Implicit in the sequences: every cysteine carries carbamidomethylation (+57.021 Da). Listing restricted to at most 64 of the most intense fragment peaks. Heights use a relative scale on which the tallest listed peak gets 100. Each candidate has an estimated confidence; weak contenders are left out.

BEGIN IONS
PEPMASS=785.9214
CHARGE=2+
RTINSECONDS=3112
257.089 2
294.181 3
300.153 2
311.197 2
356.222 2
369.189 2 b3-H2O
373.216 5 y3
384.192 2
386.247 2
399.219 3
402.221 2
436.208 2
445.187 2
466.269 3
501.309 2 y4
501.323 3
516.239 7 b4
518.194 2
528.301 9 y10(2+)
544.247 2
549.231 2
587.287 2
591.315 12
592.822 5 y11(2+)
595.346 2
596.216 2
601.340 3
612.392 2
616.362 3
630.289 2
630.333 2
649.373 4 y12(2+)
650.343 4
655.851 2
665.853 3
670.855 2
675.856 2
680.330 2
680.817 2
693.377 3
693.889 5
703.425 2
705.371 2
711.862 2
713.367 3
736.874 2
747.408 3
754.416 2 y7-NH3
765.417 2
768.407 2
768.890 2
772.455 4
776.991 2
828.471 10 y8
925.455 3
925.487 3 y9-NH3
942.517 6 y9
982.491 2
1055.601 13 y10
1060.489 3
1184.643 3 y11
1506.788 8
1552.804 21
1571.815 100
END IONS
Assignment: WSIELNGGVNKPTR
Chance of being right: 99%
Runners-up: none found
Modifications: none | Elemental formula: C69H111N21O21 | Calculated monoisotopic mass: 1569.8263 Da | Error: +1.2 ppm | Explained intensity: 22% | Bond coverage: 7 of 13 | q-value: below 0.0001

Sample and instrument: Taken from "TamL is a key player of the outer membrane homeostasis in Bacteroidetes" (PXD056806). Source species: Flavobacterium johnsoniae. Outer membrane or OMV proteins digested by FASP with trypsin; nanoLC (C18 Aurora 25 cm, 60 min gradient) on timsTOF Pro with DDA-PASEF. Sample conditions: medium: CYE medium. Cleaved with trypsin. MS/MS acquired on timsTOF Pro.